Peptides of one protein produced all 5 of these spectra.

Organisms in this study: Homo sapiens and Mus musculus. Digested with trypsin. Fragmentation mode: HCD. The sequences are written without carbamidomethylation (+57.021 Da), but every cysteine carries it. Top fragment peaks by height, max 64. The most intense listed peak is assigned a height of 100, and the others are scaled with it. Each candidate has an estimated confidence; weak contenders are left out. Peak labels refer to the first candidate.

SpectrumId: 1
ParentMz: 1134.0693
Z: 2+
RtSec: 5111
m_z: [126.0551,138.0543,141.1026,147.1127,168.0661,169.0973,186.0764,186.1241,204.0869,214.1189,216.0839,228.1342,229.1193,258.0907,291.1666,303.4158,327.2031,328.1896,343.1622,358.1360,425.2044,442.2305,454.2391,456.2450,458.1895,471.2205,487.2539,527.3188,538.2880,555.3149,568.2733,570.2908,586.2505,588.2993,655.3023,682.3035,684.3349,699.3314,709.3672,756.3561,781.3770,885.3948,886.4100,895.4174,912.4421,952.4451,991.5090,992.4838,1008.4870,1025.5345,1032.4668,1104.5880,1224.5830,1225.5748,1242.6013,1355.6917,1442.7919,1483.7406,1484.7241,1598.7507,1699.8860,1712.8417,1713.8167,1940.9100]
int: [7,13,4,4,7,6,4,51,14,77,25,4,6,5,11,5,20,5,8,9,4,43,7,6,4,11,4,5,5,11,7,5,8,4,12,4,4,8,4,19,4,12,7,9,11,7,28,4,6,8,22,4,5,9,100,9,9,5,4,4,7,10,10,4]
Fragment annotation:
y1: 147.1127
a2: 186.1241
b2: 214.1189
internal-IN: 228.1342
internal-ID: 229.1193
y3: 291.1666
b3: 327.2031
internal-VID: 328.1896
internal-DIN: 343.1622
internal-NDQ: 358.1360
b4-17: 425.2044
b4: 442.2305
internal-IDIN: 456.2450
internal-DIND: 458.1895
internal-INDQ: 471.2205
internal-PIFE: 487.2539
a5: 527.3188
b5-17: 538.2880
b5: 555.3149
y5: 568.2733
internal-PIFET: 588.2993
y6: 655.3023
y7: 756.3561
y8: 885.3948
b8-17: 895.4174
b8: 912.4421
b9: 1025.5345
y9: 1032.4668
y11-18: 1224.5830
y11-17: 1225.5748
y11: 1242.6013
y12: 1355.6917
y13: 1483.7406
y17: 1940.9100
Suggested sequence: NVIDINDQIPIFETSNYGSK, probability 99%

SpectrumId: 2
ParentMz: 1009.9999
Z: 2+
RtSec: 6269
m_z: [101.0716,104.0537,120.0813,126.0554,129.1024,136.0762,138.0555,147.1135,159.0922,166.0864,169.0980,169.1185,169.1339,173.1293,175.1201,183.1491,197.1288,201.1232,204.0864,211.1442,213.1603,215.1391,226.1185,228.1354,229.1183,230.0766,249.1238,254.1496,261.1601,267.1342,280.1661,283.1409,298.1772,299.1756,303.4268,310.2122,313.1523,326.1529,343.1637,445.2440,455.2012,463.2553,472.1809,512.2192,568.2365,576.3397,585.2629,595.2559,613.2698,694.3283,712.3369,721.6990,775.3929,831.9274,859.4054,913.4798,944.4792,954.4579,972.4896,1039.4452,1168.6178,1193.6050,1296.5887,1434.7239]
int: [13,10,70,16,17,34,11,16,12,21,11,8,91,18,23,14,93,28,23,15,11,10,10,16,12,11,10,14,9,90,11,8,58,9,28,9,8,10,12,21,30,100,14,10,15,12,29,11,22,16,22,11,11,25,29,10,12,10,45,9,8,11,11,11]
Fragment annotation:
immonium Q: 101.0716
immonium M: 104.0537
immonium F: 120.0813
y1: 166.0864
b2: 228.1354
internal-DGG: 230.0766
y2-18: 249.1238
y2: 267.1342
internal-PVT-18: 280.1661
internal-GQP: 283.1409
internal-PVT: 298.1772
internal-LPV: 310.2122
internal-PPM: 326.1529
b3: 343.1637
y4-18: 445.2440
y4: 463.2553
internal-PPMEG: 512.2192
b6-17: 568.2365
y5: 576.3397
b6: 585.2629
internal-PPMEGT: 613.2698
b10: 1039.4452
b13: 1296.5887
y13: 1434.7239
Suggested sequence: INDGGQPPMEGTVFLPVTF, probability 99%

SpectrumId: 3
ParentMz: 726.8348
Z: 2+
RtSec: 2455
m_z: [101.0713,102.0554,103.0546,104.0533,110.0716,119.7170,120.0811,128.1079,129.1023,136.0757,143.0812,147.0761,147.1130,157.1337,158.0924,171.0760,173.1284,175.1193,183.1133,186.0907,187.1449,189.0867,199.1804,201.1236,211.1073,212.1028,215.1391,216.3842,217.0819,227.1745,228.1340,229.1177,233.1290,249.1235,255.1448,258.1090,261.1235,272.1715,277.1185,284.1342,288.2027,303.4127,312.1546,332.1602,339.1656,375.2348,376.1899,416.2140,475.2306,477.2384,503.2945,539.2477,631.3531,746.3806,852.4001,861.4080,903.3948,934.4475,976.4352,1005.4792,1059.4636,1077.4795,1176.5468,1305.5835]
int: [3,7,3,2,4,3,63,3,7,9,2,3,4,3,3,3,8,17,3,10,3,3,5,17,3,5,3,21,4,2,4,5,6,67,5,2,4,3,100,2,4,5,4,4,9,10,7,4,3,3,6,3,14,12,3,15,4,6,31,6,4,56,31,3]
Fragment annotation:
immonium Q: 101.0713
immonium E: 102.0554
immonium F: 120.0811
y1-17: 158.0924
internal-VT-28: 173.1284
y1: 175.1193
internal-VT-18: 183.1133
internal-TD-28: 189.0867
internal-VT: 201.1236
internal-EV-18: 211.1073
internal-TD: 217.0819
internal-EV: 229.1177
a2: 249.1235
b2: 277.1185
y2: 288.2027
y3: 375.2348
b3: 376.1899
b4: 477.2384
y4: 503.2945
y9^2+: 539.2477
y5: 631.3531
y6: 746.3806
y7: 861.4080
y8: 976.4352
y9-18: 1059.4636
y9: 1077.4795
y10: 1176.5468
y11: 1305.5835
Suggested sequence: FEVTDDDQQSLR, probability 99%

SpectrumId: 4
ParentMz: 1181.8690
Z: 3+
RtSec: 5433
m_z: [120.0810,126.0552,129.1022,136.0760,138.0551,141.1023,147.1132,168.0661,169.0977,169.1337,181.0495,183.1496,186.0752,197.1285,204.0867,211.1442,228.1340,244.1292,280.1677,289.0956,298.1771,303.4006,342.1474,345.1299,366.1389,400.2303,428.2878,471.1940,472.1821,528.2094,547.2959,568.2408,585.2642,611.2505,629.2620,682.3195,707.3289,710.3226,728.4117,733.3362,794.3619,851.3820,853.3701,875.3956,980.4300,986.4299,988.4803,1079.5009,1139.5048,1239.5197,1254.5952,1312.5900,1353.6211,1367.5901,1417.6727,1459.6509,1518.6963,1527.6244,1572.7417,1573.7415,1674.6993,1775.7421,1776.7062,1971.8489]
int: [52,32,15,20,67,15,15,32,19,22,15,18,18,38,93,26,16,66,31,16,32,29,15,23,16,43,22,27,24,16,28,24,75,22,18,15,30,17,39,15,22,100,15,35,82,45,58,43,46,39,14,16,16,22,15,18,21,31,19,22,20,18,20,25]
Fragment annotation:
immonium F: 120.0810
internal-PA-28: 141.1023
internal-PA: 169.0977
internal-PV-28: 169.1337
internal-LP-28: 183.1496
internal-PV: 197.1285
internal-LP: 211.1442
b2: 228.1340
y3: 244.1292
internal-PVT-18: 280.1677
internal-CQ: 289.0956
internal-PVT: 298.1771
internal-PPM(ox): 342.1474
y4: 400.2303
internal-PPM(ox)E: 471.1940
internal-PPM(ox)EG: 528.2094
y5: 547.2959
b6-17: 568.2408
b6: 585.2642
y11-18^2+: 611.2505
internal-PPM(ox)EGT: 629.2620
b7: 682.3195
y6: 707.3289
internal-PVTFCQ: 733.3362
y7: 794.3619
y8: 851.3820
y9: 980.4300
y17^2+: 986.4299
y10: 1079.5009
y11: 1239.5197
b13: 1312.5900
y12: 1367.5901
b14: 1459.6509
y13: 1527.6244
b15: 1572.7417
b15 isotope: 1573.7415
y14: 1674.6993
y15: 1775.7421
y17: 1971.8489
Suggested sequence: INDGGQPPM(ox)EGTVFLPVTFCQCVEGSCFRPAG, probability 90%; INDGGQPP(ox)MEGTVFLPVTFCQCVEGSCFRPAG, probability 5%

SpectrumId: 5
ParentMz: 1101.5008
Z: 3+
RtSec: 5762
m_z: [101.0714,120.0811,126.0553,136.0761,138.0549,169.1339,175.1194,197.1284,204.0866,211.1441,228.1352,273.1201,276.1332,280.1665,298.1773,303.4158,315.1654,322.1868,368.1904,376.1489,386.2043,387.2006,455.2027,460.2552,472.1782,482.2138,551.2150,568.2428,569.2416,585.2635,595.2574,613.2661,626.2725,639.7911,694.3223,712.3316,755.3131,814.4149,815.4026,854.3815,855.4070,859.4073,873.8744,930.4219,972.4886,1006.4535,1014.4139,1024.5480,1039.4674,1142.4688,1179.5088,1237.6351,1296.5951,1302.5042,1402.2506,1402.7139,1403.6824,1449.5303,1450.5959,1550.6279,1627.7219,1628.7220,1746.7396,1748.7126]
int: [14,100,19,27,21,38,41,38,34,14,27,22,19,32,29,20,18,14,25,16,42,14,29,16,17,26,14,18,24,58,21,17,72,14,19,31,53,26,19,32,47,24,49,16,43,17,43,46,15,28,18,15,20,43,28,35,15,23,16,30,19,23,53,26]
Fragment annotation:
immonium Q: 101.0714
immonium F: 120.0811
internal-PV-28: 169.1339
y1: 175.1194
internal-PV: 197.1284
internal-LP: 211.1441
b2: 228.1352
internal-PVT-18: 280.1665
internal-PVT: 298.1773
a3: 315.1654
y2: 322.1868
y3: 482.2138
b6-17: 568.2428
y4: 569.2416
b6: 585.2635
internal-PPMEGT: 613.2661
y5: 626.2725
y6: 755.3131
y7: 854.3815
y14^2+: 873.8744
y15^2+: 930.4219
y8: 1014.4139
b10: 1039.4674
y9: 1142.4688
b12-18: 1179.5088
b13: 1296.5951
y10: 1302.5042
y12: 1550.6279
y14: 1746.7396
Suggested sequence: INDGGQPPMEGTVFLPVTFCQCVEGSCFR, probability 99%

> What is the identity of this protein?
Cadherin-17 (Cdh17, Q9R100, Mus musculus).

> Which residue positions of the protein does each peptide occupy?
NVIDINDQIPIFETSNYGSK (437-456), FEVTDDDQQSLR (687-698), INDGGQPPMEGTVFLPVTF (745-763), INDGGQPPMEGTVFLPVTFCQCVEGSCFR (745-773), INDGGQPPMEGTVFLPVTFCQCVEGSCFRPAG (745-776).

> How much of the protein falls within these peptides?
64 out of 827 residues (8%).